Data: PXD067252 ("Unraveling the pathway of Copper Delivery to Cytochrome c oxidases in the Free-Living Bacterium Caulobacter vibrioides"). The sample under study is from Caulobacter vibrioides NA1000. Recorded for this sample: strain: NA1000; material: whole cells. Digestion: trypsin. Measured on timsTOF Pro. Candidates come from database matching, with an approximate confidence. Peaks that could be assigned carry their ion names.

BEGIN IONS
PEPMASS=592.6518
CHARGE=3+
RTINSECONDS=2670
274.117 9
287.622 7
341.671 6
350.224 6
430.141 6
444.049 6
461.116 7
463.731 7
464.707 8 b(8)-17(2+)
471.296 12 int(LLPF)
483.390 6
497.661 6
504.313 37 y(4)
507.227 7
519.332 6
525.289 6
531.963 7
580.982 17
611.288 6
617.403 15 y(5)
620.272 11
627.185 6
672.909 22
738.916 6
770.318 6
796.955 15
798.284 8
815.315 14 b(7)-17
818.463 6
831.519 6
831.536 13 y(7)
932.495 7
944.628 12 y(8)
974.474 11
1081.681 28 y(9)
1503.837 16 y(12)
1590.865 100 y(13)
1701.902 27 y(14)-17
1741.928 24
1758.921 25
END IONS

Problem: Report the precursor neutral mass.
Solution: With 1.00728 as the proton mass, (m/z − 1.00728) × 3 = 1774.934 Da.

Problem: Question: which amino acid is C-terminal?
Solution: K (lysine).

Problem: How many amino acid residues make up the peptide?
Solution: 15 residues.

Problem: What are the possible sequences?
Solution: GQSC[+57.0215]YVHLTLLPFIK
Estimated probability: 99%